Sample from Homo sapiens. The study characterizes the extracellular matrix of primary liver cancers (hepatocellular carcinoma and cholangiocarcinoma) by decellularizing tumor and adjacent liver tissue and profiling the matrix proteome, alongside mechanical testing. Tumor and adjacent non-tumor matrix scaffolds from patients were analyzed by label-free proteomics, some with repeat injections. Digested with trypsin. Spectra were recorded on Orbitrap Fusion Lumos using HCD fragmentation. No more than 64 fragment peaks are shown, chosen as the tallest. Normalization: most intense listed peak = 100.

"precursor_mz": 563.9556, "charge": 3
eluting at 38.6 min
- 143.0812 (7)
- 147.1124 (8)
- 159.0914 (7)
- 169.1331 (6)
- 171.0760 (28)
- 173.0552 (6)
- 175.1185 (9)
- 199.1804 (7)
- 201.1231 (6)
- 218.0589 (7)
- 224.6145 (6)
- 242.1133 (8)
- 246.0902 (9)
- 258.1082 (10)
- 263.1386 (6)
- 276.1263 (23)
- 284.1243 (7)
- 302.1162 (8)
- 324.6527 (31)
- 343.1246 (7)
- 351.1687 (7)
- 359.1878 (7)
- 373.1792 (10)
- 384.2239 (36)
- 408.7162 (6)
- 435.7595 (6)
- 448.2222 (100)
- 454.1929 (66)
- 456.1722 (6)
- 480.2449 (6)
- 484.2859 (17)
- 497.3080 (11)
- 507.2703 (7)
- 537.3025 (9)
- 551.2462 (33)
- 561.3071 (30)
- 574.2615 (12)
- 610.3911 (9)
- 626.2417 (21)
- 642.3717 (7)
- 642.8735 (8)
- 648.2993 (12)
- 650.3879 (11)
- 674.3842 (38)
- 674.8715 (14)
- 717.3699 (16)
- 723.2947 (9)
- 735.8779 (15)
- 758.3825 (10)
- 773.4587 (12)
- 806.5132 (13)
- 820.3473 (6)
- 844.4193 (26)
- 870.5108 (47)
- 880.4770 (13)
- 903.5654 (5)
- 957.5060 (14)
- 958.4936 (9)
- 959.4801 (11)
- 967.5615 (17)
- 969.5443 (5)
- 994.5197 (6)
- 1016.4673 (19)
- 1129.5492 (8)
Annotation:
* 147.1124 = y1
* 173.0552 = b2
* 224.6145 = y4^2+
* 258.1082 = a3
* 284.1243 = int. P[+15.9949]GP[+15.9949]
* 302.1162 = int. PGM[+15.9949]
* 343.1246 = b4
* 351.1687 = y3
* 384.2239 = y4-CH4SO
* 435.7595 = y8^2+
* 448.2222 = y4
* 454.1929 = int. P[+15.9949]GP[+15.9949]P[+15.9949]G
* 456.1722 = b5
* 484.2859 = y9^2+
* 497.3080 = y5-CH4SO
* 551.2462 = int. P[+15.9949]GP[+15.9949]P[+15.9949]GP
* 561.3071 = y5
* 610.3911 = y6-CH4SO
* 626.2417 = b7
* 674.3842 = y6
* 723.2947 = b8
* 773.4587 = y7
* 806.5132 = y8-CH4SO
* 820.3473 = b9
* 870.5108 = y8
* 903.5654 = y9-CH4SO
* 967.5615 = y9
* 1016.4673 = b11
* 1129.5492 = b12
Peptide call: GDP[+15.9949]GP[+15.9949]P[+15.9949]GPPPVILPGM[+15.9949]K
Certainty: tentative, 50%
Alternatives: GDP[+15.9949]GP[+15.9949]P[+15.9949]GPPPVILP[+15.9949]GMK (doubtful, 20%)
Precursor neutral mass: 1688.845 Da